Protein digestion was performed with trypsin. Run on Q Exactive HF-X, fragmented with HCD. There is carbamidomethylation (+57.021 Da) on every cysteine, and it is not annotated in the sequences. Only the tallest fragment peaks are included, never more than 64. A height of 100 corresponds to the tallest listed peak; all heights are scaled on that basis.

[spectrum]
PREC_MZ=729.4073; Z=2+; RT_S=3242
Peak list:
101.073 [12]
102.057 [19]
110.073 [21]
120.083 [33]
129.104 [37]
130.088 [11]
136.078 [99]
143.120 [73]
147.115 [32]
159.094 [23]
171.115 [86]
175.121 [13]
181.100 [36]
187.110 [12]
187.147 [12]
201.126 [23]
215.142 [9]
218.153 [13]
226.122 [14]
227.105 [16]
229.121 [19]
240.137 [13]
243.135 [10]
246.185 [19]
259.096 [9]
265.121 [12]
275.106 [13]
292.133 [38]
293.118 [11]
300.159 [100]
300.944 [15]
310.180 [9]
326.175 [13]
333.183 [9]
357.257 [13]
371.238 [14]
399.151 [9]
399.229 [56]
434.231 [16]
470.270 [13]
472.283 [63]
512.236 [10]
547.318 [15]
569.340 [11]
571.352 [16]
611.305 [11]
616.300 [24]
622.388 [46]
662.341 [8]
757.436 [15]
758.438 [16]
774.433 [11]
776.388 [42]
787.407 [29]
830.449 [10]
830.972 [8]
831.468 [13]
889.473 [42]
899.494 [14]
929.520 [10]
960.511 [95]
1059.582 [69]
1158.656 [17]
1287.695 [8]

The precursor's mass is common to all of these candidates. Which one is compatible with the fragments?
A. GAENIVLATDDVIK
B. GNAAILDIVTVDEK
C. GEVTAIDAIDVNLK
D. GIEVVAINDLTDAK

Option D: GIEVVAINDLTDAK.

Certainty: 99%
Assigned peaks: 147.12 = y1, 218.15 = y2, 333.18 = y3, 434.23 = y4, 547.32 = y5, 662.34 = y6, 776.39 = y7, 889.47 = y8, 960.51 = y9, 1059.58 = y10, 1158.66 = y11, 1287.70 = y12, 171.12 = b2, 300.16 = b3, 399.23 = b4, 569.34 = b6, 129.10 = y1-H2O, 130.09 = y1-NH3, 201.13 = y2-NH3, 143.12 = a2, 187.15 = internal LT-CO, 215.14 = internal LT, 229.12 = internal EV, 243.14 = internal IE, 102.06 = immonium E